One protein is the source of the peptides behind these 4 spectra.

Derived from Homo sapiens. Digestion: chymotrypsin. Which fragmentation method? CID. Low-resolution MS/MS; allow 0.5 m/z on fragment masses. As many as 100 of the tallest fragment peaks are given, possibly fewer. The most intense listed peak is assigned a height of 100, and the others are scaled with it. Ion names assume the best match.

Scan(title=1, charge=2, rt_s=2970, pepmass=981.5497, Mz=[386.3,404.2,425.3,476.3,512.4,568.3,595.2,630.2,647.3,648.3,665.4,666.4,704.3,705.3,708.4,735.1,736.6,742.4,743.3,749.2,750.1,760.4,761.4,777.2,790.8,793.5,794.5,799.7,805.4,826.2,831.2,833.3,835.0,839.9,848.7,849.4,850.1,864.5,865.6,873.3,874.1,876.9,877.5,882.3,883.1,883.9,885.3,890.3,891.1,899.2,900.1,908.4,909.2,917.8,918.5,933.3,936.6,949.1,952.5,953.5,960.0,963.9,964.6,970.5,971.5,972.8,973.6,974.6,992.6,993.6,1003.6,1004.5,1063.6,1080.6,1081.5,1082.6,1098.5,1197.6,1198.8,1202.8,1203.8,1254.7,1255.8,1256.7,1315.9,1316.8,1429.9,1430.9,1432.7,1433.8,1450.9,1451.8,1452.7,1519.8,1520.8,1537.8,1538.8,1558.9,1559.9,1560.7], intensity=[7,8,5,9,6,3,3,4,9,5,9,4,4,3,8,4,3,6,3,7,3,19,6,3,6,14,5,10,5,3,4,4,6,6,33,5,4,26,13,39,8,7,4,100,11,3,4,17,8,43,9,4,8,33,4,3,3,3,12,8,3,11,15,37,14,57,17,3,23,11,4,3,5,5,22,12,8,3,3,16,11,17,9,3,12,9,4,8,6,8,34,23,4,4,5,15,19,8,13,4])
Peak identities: y3 = 404.2, y5 = 647.3, y6 = 760.4, y8 = 970.5, y9 = 1098.5, y10 = 1197.6, y11 = 1254.7, y13 = 1450.9, y14 = 1537.8, y16 2+ = 882.3, y17 2+ = 917.8, b4 = 425.3, b5 = 512.4, b7 = 708.4, b9 = 864.5, b10 = 992.6, b12 = 1202.8, b13 = 1315.9, b14 = 1429.9, b15 = 1558.9, b16 2+ = 848.7, b17 2+ = 899.2, y3-H2O = 386.3, y5-NH3 = 630.2, y6-H2O = 742.4, y8-H2O = 952.5, y9-H2O = 1080.6, y9-NH3 = 1081.5, y13-H2O = 1432.7, y13-NH3 = 1433.8, y14-H2O = 1519.8, y14-NH3 = 1520.8, a10 = 964.6, y7 or y16-H2O 2+ = 873.3, precursor-H2O 2+ = 972.8, y6 13C = 761.4, b9 13C = 865.6, y8 13C = 971.5, b10 13C = 993.6, y9-NH3 13C = 1082.6, b12 13C = 1203.8, y11 13C = 1255.8, b13 13C = 1316.8, y13 13C = 1451.8
Candidate: KAPKSPVGVQPILNEHTF
Estimated confidence: 99%

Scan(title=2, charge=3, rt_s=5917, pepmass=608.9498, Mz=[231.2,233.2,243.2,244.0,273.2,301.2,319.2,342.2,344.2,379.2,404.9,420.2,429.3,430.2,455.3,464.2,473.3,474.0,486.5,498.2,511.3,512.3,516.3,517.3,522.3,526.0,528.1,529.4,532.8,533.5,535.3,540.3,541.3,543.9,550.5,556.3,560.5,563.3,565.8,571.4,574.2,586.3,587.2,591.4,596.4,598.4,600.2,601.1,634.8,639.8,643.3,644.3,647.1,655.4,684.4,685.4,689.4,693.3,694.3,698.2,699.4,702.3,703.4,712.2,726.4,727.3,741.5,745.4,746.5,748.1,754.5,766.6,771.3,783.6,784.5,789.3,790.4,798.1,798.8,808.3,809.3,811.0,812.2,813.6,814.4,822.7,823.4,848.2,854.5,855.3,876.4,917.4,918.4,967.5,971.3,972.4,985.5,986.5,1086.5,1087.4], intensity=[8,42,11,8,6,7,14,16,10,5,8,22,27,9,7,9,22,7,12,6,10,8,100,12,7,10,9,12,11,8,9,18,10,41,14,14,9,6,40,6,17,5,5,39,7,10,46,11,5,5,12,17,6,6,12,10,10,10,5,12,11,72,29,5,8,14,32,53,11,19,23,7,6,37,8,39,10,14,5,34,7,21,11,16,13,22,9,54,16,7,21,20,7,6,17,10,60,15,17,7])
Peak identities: y2 = 319.2, y3 = 420.2, y4 = 533.5, y5 = 693.3, y6 = 808.3, y6 2+ = 404.9, y7 = 971.3, y7 2+ = 486.5, y8 2+ = 550.5, y10 2+ = 643.3, y12 2+ = 741.5, y13 2+ = 798.1, b2 = 231.2, b3 = 344.2, b5 = 540.3, b7 = 726.4, b8 = 854.5, b14 2+ = 822.7, y2-H2O = 301.2, b5-H2O = 522.3, y5 13C = 694.3, y6 13C = 809.3, b8 13C = 855.3, y7 13C = 972.4
Candidate: VMLPVADQYDC(+57.02)ITHY
Estimated confidence: 99%

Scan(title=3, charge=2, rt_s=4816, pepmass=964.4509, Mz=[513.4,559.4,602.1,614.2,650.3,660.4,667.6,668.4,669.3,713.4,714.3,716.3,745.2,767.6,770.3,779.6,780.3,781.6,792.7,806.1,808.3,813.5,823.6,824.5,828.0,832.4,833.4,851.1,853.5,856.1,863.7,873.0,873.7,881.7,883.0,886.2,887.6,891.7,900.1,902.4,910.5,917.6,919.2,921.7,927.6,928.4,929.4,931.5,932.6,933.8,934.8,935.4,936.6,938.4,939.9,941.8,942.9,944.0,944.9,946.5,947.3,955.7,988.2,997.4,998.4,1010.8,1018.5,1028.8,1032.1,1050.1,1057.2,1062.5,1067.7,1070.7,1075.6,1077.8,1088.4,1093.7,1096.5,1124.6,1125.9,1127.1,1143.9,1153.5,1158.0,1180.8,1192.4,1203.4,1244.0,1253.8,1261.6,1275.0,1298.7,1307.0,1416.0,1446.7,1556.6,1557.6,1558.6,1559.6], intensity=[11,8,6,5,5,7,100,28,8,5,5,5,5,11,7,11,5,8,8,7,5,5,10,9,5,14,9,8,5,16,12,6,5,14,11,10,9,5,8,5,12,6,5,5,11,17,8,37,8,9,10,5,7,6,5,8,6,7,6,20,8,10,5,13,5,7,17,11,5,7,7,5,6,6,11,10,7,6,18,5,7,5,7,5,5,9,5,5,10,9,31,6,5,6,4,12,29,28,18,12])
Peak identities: y7 = 853.5, y8 = 910.5, y9 = 997.4, y10 = 1096.5, b5 = 513.4, b8 = 832.4, b9 = 931.5, b10 = 1018.5, b11 = 1075.6, b12 = 1261.6, b14 = 1446.7, b15 2+ = 767.6, y6-NH3 = 650.3, precursor-H2O 2+ = 955.7, b8 13C = 833.4, b9 13C = 932.6, y9 13C = 998.4
Candidate: AEVGRVGYVSGWGQSDNF
Estimated confidence: 99%

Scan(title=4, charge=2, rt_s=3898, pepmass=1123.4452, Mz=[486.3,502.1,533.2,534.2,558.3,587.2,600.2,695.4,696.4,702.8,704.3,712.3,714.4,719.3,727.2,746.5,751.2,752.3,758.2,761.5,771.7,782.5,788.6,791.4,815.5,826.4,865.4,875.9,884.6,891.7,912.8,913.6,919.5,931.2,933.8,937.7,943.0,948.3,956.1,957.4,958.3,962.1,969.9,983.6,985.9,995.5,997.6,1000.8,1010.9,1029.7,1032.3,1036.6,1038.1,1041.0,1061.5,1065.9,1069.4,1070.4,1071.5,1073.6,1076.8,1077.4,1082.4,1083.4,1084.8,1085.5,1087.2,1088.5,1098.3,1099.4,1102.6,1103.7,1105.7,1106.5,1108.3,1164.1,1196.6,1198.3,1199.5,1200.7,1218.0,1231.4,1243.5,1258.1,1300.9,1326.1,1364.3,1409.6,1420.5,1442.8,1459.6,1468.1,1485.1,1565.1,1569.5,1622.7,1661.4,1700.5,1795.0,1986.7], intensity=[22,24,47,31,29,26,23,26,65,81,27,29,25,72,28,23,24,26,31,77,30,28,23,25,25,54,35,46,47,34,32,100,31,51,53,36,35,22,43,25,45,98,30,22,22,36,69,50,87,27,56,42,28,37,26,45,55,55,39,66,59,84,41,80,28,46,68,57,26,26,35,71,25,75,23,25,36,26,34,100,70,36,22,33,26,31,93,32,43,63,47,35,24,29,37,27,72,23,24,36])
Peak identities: y13 = 1420.5, y18 = 1986.7, b7 = 826.4, b9 = 1083.4, b10 = 1198.3, b12 = 1459.6, b13 = 1622.7
Candidate: C(+57.02)VGMSKYQEDTC(+57.02)YGDAGSAF
Estimated confidence: 99%

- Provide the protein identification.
  Haptoglobin-related protein (HPR, P00739).

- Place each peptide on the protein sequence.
  AEVGRVGYVSGWGQSDNF (215-232), VMLPVADQYDCITHY (241-255), KAPKSPVGVQPILNEHTF (264-281), CVGMSKYQEDTCYGDAGSAF (282-301).

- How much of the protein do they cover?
  71 of 348 residues; coverage 20%.